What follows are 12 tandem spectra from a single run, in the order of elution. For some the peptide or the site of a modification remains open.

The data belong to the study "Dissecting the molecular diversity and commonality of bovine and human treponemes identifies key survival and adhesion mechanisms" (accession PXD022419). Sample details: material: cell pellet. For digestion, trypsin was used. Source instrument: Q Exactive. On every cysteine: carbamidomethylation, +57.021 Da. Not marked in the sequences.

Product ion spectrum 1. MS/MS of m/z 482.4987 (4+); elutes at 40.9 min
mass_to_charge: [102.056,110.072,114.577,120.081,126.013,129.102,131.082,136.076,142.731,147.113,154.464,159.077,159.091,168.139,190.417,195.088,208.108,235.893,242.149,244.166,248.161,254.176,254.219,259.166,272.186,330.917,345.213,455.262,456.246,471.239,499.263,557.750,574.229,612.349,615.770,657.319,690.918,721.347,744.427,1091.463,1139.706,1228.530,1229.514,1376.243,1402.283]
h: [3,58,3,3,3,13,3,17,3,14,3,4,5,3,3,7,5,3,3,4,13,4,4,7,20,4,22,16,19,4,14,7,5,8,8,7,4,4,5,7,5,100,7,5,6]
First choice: HGEDYLREGGNIIQPTK (highly likely, 90%)
Calculated mass: 1925.9595 Da; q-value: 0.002
Matched peaks: 102.056 [immonium E] | 110.072 [immonium H] | 129.102 [y1-H2O] | 136.076 [immonium Y] | 147.113 [y1] | 195.088 [b2] | 242.149 [IQ internal] | 248.161 [y2] | 345.213 [y3] | 455.262 [y4-H2O] | 456.246 [y4-NH3] | 557.750 [b10++] | 1228.530 [b11]

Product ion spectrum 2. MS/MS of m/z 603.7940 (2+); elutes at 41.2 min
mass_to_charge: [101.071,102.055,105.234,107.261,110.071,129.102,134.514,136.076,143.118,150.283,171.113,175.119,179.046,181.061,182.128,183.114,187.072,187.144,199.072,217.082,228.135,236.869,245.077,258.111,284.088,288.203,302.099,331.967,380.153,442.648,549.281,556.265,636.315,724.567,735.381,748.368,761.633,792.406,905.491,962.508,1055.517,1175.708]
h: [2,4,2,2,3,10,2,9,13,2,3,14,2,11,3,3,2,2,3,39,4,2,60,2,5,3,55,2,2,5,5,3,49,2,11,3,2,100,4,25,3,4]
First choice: DEGLGVSCTIR (almost certain, 99%)
Calculated mass: 1205.5710 Da; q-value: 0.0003
Matched peaks: 102.055 [immonium E] | 143.118 [GL-CO internal] | 171.113 [GL internal] | 175.119 [y1] | 187.072 [EG internal] | 217.082 [a2] | 228.135 [GLG internal] | 245.077 [b2] | 284.088 [b3-H2O] | 288.203 [y2] | 302.099 [b3] | 549.281 [y4] | 636.315 [y5] | 735.381 [y6] | 792.406 [y7] | 905.491 [y8] | 962.508 [y9]

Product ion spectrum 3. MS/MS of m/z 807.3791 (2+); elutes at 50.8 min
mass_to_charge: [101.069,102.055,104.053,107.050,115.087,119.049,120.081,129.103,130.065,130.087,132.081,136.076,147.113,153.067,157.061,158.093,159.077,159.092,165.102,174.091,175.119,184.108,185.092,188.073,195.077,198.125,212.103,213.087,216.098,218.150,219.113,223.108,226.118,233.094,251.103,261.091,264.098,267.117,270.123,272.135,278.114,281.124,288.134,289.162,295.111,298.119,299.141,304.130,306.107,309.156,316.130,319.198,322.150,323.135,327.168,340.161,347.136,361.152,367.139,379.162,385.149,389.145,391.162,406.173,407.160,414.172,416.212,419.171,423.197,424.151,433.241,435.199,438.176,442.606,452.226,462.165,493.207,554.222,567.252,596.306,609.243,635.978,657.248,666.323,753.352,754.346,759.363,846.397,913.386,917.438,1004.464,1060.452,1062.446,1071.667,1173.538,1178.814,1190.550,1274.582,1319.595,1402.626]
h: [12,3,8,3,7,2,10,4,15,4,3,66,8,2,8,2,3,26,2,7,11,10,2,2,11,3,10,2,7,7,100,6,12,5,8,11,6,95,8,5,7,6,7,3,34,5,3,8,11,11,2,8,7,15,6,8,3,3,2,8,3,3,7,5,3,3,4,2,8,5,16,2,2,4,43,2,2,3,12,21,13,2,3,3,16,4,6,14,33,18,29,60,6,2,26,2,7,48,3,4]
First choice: NPQTLFCSVDYNR (almost certain, 99%)
Calculated mass: 1612.7304 Da; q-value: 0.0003
Matched peaks: 120.081 [immonium F] | 136.076 [immonium Y] | 158.093 [y1-NH3] | 175.119 [y1] | 184.108 [a2] | 195.077 [b2-NH3] | 212.103 [b2] | 272.135 [y2-NH3] | 289.162 [y2] | 309.156 [PQT-H2O internal] | 322.150 [b3-H2O] | 323.135 [b3-NH3] | 327.168 [PQT internal] | 340.161 [b3] | 347.136 [CSV internal] | 423.197 [b4-H2O] | 435.199 [y3-NH3] | 452.226 [y3] | 462.165 [CSVD internal] | 567.252 [y4] | 666.323 [y5] | 753.352 [y6] | 913.386 [y7] | 1060.452 [y8] | 1173.538 [y9] | 1274.582 [y10]
Looks chimeric with: YMEWSASYYNTAK (2+, m/z 807.35): 147.113 [y1] | 218.150 [y2] | 295.111 [b2] | 319.198 [y3] | 424.151 [b3] | 433.241 [y4] | 596.306 [y5] | 759.363 [y6] | 846.397 [y7] | 917.438 [y8] | 1004.464 [y9] | 1190.550 [y10] | 1319.595 [y11]

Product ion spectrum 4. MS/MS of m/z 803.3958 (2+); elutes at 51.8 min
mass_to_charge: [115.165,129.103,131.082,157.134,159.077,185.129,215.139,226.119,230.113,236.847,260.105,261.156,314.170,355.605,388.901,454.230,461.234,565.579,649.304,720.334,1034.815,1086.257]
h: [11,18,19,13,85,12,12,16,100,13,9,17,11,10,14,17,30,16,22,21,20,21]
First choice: SAALEAEITAGMAENK (highly likely, 90%)
Calculated mass: 1604.7716 Da; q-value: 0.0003
Matched peaks: 129.103 [y1-H2O] | 131.082 [a2] | 157.134 [AL-CO internal] | 159.077 [b2] | 185.129 [AL internal] | 215.139 [IT internal] | 230.113 [b3] | 260.105 [AGM internal] | 261.156 [y2] | 314.170 [ALE internal] | 454.230 [b5-H2O] | 461.234 [y4] | 649.304 [y6] | 720.334 [y7]

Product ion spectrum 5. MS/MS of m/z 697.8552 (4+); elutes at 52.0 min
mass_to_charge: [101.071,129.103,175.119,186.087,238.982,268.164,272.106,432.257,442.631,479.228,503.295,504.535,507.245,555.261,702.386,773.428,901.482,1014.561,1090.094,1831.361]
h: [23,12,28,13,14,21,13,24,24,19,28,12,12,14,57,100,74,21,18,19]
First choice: MGTVTTPVAVATNSSDNQLQAAQAASVR (highly likely, 90%)
Calculated mass: 2787.3821 Da; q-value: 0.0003
Matched peaks: 101.071 [immonium Q] | 175.119 [y1] | 268.164 [PVA internal] | 272.106 [b3-H2O] | 432.257 [y4] | 503.295 [y5] | 702.386 [y7] | 773.428 [y8] | 901.482 [y9] | 1014.561 [y10]

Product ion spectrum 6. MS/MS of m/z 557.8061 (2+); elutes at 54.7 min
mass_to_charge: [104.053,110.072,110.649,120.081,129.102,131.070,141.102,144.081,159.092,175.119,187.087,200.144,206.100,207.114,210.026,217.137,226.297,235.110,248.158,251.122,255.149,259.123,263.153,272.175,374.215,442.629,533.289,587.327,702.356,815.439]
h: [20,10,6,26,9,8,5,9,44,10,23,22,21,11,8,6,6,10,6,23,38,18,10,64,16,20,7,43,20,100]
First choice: WILDNVAGAR (almost certain, 99%)
Calculated mass: 1113.5931 Da; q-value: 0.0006
Matched peaks: 159.092 [immonium W] | 175.119 [y1] | 272.175 [a2] | 374.215 [y4] | 587.327 [y6] | 702.356 [y7] | 815.439 [y8]

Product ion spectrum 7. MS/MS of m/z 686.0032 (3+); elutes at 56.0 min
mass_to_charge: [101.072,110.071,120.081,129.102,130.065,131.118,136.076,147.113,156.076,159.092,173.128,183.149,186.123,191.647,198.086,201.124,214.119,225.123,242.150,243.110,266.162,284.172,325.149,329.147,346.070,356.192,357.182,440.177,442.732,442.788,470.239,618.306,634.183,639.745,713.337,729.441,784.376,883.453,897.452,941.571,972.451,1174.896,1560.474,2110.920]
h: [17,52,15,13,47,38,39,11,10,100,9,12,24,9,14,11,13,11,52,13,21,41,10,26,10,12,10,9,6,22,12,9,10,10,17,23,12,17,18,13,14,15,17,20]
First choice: IQNVDLQSWSTAGWADHK (highly likely, 90%)
Calculated mass: 2054.9810 Da; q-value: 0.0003
Matched peaks: 101.072 [immonium Q] | 110.071 [immonium H] | 129.102 [y1-H2O] | 147.113 [y1] | 159.092 [immonium W] | 225.123 [b2-NH3] | 242.150 [b2] | 266.162 [y2-H2O] | 284.172 [y2] | 329.147 [NVD internal] | 356.192 [b3] | 470.239 [y4] | 713.337 [y6] | 784.376 [y7] | 972.451 [y9]

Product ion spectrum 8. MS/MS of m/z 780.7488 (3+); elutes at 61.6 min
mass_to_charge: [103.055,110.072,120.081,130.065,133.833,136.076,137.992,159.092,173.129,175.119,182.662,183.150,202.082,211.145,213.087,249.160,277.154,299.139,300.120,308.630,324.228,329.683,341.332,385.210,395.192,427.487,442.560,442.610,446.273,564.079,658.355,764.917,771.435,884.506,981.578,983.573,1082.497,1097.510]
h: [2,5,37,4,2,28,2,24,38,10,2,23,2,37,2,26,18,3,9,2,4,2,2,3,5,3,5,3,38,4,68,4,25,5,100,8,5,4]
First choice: IYYTNKENSFVPLLPDSIAR (highly likely, 90%)
Calculated mass: 2339.2161 Da; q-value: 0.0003
Matched peaks: 120.081 [immonium F] | 136.076 [immonium Y] | 175.119 [y1] | 183.150 [PL-CO internal] | 202.082 [NS internal] | 211.145 [PL internal] | 213.087 [PD internal] | 249.160 [a2] | 277.154 [b2] | 300.120 [PDS internal] | 324.228 [PLL internal] | 329.683 [y6++] | 446.273 [y4] | 658.355 [y6] | 771.435 [y7] | 884.506 [y8] | 981.578 [y9]

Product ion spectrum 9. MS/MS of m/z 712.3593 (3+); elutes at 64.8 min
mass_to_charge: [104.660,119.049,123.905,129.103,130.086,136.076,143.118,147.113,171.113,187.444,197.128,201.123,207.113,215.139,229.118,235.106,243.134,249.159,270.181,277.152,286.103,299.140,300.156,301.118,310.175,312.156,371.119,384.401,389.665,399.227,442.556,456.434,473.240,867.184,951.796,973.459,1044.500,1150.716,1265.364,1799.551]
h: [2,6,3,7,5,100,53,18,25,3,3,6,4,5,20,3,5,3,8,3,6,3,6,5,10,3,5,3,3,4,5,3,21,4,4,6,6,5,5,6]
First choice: GIVEISDTLYASNGEIYYK (highly likely, 90%)
Calculated mass: 2134.0470 Da; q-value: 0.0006
Matched peaks: 129.103 [y1-H2O] | 130.086 [y1-NH3] | 136.076 [immonium Y] | 143.118 [a2] | 147.113 [y1] | 171.113 [b2] | 197.128 [TL-H2O internal] | 201.123 [IS internal] | 207.113 [YA-CO internal] | 215.139 [TL internal] | 229.118 [VE internal] | 235.106 [YA internal] | 243.134 [EI internal] | 249.159 [LY-CO internal] | 270.181 [b3] | 277.152 [LY internal] | 300.156 [GEI internal] | 310.175 [y2] | 399.227 [b4] | 473.240 [y3] | 973.459 [y8] | 1044.500 [y9]

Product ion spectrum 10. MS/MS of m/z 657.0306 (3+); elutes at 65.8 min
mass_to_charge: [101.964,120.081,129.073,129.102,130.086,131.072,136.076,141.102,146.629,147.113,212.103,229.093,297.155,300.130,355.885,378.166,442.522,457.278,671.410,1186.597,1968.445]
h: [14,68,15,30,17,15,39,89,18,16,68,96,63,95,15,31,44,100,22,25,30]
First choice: NNALYVDLPAQVLTPNVK (highly likely, 90%)
Calculated mass: 1968.0680 Da; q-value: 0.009
Matched peaks: 129.102 [y1-H2O] | 130.086 [y1-NH3] | 136.076 [immonium Y] | 147.113 [y1] | 212.103 [PN internal] | 229.093 [b2] | 297.155 [PAQ internal] | 300.130 [b3] | 378.166 [YVD internal] | 457.278 [y4] | 671.410 [y6]

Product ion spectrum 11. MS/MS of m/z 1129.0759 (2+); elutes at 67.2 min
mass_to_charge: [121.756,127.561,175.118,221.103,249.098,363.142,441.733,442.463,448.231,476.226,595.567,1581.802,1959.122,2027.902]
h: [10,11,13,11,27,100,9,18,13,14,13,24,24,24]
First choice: [Gln->pyro-Glu]-QHNINSPNAITGLTYFQSLR (about even, 60%)
Matched peaks: 175.118 [y1] | 221.103 [a2] | 249.098 [b2] | 363.142 [b3] | 448.231 [a4] | 476.226 [b4]

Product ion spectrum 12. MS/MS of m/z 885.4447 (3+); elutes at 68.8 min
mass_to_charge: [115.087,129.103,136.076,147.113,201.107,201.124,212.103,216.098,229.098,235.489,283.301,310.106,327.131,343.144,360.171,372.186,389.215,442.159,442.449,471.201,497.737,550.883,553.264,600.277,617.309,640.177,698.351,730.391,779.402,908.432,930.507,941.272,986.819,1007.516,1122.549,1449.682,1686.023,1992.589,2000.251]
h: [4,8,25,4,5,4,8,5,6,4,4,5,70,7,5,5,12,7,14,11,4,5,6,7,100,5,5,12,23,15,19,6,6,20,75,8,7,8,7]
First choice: VDEPREPALDPNDLYSILPMNQK (highly likely, 90%)
Calculated mass: 2653.3058 Da; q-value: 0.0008
Matched peaks: 129.103 [y1-H2O] | 136.076 [immonium Y] | 147.113 [y1] | 201.124 [SI internal] | 212.103 [PN internal] | 327.131 [DPN internal] | 343.144 [PMN internal] | 372.186 [y3-NH3] | 389.215 [y3] | 442.159 [DPND internal] | 471.201 [PMNQ internal] | 553.264 [b10-NH3++] | 600.277 [y5-NH3] | 617.309 [y5] | 730.391 [y6] | 930.507 [y8] | 1007.516 [b9] | 1122.549 [b10]